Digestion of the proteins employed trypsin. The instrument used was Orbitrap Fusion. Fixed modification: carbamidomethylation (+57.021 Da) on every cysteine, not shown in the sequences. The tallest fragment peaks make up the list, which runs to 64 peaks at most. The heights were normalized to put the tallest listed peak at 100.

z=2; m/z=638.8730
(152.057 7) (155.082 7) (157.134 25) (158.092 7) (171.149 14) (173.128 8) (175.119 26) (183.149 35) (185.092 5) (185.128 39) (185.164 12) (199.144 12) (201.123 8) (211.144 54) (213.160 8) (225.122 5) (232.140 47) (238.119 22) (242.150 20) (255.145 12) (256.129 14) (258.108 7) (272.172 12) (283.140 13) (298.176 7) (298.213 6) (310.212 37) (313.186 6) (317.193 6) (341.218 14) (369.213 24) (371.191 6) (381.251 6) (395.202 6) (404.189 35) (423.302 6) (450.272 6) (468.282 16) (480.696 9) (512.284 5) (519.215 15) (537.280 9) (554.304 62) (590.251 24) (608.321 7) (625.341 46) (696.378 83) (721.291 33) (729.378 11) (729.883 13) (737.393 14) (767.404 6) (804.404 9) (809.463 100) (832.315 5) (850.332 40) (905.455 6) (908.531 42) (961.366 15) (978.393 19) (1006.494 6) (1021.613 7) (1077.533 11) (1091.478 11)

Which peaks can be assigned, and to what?
175.119: y1 +R | 272.172: y2 +P | 554.304: y5 +PGQ | 625.341: y6 +A | 696.378: y7 +A | 809.463: y8 +I | 908.531: y9 +V | 1021.613: y10 +L | 256.129: b3 +ASP | 369.213: b4 +L | 468.282: b5 +V | 158.092: y1-NH3 | 255.145: y2-NH3 | 537.280: y5-NH3 | 608.321: y6-NH3 | 238.119: b3-H2O | 450.272: b5-H2O | 341.218: a4 | 155.082: int. PG | 183.149: int. PL-CO | 185.092: int. SP | 185.164: int. LV-CO | 211.144: int. PL | 213.160: int. LV | 283.140: int. PGQ | 298.176: int. SPL | 310.212: int. PLV

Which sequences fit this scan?
ASPLVIAAPGQPR (confidence 99%)
Probable second peptide in the scan: LALQEMADGDGR (2+), giving 185.128: b2 | 232.140: y2 | 298.213: b3 | 404.189: y4 | 519.215: y5 | 590.251: y6 | 721.291: y7 | 850.332: y8 | 978.393: y9 | 1091.478: y10